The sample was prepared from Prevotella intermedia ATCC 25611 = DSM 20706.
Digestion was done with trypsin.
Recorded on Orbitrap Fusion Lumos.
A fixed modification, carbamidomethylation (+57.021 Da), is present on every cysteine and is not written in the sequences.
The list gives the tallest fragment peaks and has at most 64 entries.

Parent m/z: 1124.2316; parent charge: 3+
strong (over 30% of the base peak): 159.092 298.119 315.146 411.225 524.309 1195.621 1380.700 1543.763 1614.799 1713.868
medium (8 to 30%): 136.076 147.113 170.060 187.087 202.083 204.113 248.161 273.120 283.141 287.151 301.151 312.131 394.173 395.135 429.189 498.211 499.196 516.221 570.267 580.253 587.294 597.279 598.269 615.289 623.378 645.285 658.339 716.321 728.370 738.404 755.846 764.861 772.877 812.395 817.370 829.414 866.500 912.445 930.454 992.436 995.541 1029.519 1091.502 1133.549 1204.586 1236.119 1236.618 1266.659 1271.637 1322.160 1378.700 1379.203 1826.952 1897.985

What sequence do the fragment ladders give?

The neutral mass of the precursor (m/z 1124.2316, 3+) is 3369.673 Da.

y series, C-terminal end first, starting from the mass of water plus a proton (19.018):
y1 147.113: +128.095 = K
y2 248.161: +101.048 = T
y3 411.225: +163.064 = Y
y4 524.309: +113.084 = L/I
y5 623.378: +99.069 = V
y6 738.404: +115.026 = D
y7 866.500: +128.096 = K
y8 995.541: +129.041 = E
y10 1195.621: +200.080 = a gap that could be A + E
y11 1266.659: +71.038 = A
y12 1380.700: +114.041 = N
y13 1543.763: +163.063 = Y
y14 1614.799: +71.036 = A
y15 1713.868: +99.069 = V
y16 1826.952: +113.084 = L/I
y17 1897.985: +71.033 = A
The whole peptide (MH+) lies 1472.70 above the last y ion, matching a gap that this step does not resolve

Start at 1.007 (a proton) and follow the b series from the N-terminus:
b2 315.146: +314.139 = a gap that could be Q + W
b3 429.189: +114.043 = N
b4 516.221: +87.032 = S
b5 615.289: +99.068 = V
b6 728.370: +113.081 = L/I
b7 829.414: +101.044 = T

Joining the ladders at b 829.414 and y 1897.985: 644.29 = a gap that this step does not resolve

These singly charged ions give only part of the sequence: [gap 314.139]NSVLT[gap 644.29]ALVAYNA[gap 200.080]EKDVLYTK. Mass does not tell L from I, so L stands for either.

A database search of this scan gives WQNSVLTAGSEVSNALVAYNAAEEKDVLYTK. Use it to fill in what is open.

WQ accounts for the 314.139 gap (calc. 314.138).
AGSEVSN accounts for the 644.29 gap (calc. 644.277).
AE accounts for the 200.080 gap (calc. 200.080).
The peptide's calculated mass is 3369.673 Da.

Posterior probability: 99%
Peak annotations:
- y1, 147.113
- y2, 248.161
- y3, 411.225
- y4, 524.309
- y5, 623.378
- y6, 738.404
- y7, 866.500
- y8, 995.541
- y10, 1195.621
- y11, 1266.659
- y12, 1380.700
- y13, 1543.763
- y14, 1614.799
- y15, 1713.868
- y16, 1826.952
- y17, 1897.985
- y23 2+, 1236.119
- y24 2+, 1271.637
- y25 2+, 1322.160
- y26 2+, 1378.700
- b2, 315.146
- b3, 429.189
- b4, 516.221
- b5, 615.289
- b6, 728.370
- b7, 829.414
- b2-NH3, 298.119
- b4-H2O, 498.211
- b4-NH3, 499.196
- b5-H2O, 597.279
- b7-NH3, 812.395
- a2, 287.151
- a5, 587.294
- internal NS, 202.083
- internal SNA, 273.120
- internal NSV-H2O, 283.141
- internal NSV, 301.151
- imm(Y), 136.076
- imm(W), 159.092
- y23 2+ isotope, 1236.618
- y26 2+ isotope, 1379.203